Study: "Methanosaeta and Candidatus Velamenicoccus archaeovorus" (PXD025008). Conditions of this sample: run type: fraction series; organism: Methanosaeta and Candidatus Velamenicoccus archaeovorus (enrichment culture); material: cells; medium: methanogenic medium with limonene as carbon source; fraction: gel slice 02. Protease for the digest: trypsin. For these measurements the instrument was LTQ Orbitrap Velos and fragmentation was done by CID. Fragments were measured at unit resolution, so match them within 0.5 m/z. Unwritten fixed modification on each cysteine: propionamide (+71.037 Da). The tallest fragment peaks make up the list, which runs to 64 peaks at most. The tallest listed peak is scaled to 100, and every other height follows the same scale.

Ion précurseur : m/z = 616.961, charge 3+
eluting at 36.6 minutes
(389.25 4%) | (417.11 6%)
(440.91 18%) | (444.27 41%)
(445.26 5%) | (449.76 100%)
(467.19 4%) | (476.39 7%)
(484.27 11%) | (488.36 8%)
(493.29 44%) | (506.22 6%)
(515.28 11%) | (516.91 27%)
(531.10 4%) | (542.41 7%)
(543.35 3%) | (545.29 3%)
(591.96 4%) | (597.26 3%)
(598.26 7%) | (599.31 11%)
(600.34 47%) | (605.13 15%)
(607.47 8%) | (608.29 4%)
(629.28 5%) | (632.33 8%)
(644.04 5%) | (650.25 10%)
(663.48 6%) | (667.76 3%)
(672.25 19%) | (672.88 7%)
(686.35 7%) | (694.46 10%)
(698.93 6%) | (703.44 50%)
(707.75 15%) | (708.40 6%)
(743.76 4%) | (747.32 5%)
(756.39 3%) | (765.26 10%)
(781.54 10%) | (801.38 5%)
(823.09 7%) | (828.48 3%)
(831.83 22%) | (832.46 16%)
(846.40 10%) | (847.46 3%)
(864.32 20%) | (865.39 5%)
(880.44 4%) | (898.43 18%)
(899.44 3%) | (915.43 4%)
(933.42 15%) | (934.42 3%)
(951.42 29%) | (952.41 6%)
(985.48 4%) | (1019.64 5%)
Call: SVTFAGSDVSPDGNAPTAR
Match confidence: confident, 99%
PTMs: none
Elemental formula: C77H121N23O30
Share of listed intensity explained: 75%
Bond coverage: 13 of 18
Measured neutral mass: 1847.861 Da
Residues whose order the peaks leave open: S1-V2, G6-S7, P16-R19
Fragment assignments:
mz,ion
444.27,y4
515.28,y5
629.28,y6
686.35,y7
801.38,y8
898.43,y9
449.76,y9²⁺
985.48,y10
493.29,y10²⁺
600.34,y12²⁺
672.25,y14²⁺
707.75,y15²⁺
781.54,y16²⁺
831.83,y17²⁺
506.22,b5
650.25,b7
765.26,b8
864.32,b9
951.42,b10
667.76,b14²⁺
703.44,b15²⁺
440.91,y9-H2O²⁺
484.27,y10-H2O²⁺
545.29,b6-H2O
632.33,b7-H2O
747.32,b8-H2O
846.40,b9-H2O
933.42,b10-H2O
694.46,b15-H2O²⁺
445.26,y4+i
847.46,b9-H2O+i
865.39,b9+i
899.44,y9+i
934.42,b10-H2O+i
952.41,b10+i